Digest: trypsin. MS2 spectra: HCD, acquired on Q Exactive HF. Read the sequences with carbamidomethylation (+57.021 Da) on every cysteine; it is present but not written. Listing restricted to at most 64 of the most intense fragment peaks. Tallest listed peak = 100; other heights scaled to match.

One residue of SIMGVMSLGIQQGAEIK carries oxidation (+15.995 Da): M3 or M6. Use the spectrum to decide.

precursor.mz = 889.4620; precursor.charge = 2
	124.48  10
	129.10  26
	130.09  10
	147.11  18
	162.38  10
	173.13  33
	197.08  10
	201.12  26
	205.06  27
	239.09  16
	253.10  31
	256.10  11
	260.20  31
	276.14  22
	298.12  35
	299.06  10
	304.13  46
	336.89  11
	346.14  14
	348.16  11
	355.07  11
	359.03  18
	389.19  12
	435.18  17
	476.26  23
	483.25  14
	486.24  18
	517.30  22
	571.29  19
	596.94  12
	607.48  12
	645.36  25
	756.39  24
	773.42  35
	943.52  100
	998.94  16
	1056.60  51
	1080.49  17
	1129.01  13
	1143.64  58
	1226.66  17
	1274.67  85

SIM[Oxidation]GVMSLGIQQGAEIK, with M3 as the site. Localization to M3 is in line with b3 at 348.16 and y12 at 1274.67; localization to M6 is not.

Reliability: confident
Peak labels: y9 943.52, y12 1274.67, y11 1143.64, y10 1056.60, int M[Oxidation]GV 304.13, y7 773.42, a2 173.13, y2 260.20, int M[Oxidation]G 205.06, y1-H2O 129.10, b2 201.12, y6 645.36, y7-NH3 756.39, y5 517.30, b6-CH4SO 571.29, b5-H2O 486.24, y1 147.11, b3 348.16, y1-NH3 130.09